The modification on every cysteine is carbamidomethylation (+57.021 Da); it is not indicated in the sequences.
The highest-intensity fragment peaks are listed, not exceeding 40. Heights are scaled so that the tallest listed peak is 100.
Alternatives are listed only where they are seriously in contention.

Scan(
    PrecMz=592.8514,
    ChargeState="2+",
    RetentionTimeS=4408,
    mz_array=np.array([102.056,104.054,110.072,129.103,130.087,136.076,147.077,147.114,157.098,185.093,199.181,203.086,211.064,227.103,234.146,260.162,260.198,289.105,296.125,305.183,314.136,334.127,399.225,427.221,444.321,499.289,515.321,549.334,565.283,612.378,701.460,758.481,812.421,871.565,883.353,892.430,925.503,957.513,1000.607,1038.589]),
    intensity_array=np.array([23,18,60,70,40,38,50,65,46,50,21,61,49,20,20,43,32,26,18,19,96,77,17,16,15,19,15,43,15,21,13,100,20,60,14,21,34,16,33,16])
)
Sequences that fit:
1. SPEIGKEAILK (99%)
Molecular formula: C53H93N13O17 | Calculated monoisotopic mass: 1183.6812 Da | Error: +5.9 ppm | Neutral mass: 1183.688 Da
Ion assignments: 758.481 -> y7, 314.136 -> b3, 129.103 -> y1-H2O, 147.114 -> y1, 871.565 -> y8, 185.093 -> b2, 157.098 -> a2, 549.334 -> y10^2, 130.087 -> y1-NH3, 925.503 -> b9, 1000.607 -> y9, 260.198 -> y2, 102.056 -> immonium E, 812.421 -> b8, 227.103 -> internal PE, 296.125 -> b3-H2O, 399.225 -> a4, 427.221 -> b4, 1038.589 -> b10, 444.321 -> y4, 701.460 -> y6

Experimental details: Organism: Drosophila melanogaster. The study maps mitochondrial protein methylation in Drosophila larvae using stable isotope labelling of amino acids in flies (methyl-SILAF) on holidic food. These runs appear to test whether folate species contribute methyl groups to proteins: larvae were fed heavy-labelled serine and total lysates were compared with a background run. Digestion protease: trypsin. Fragmentation was done with HCD.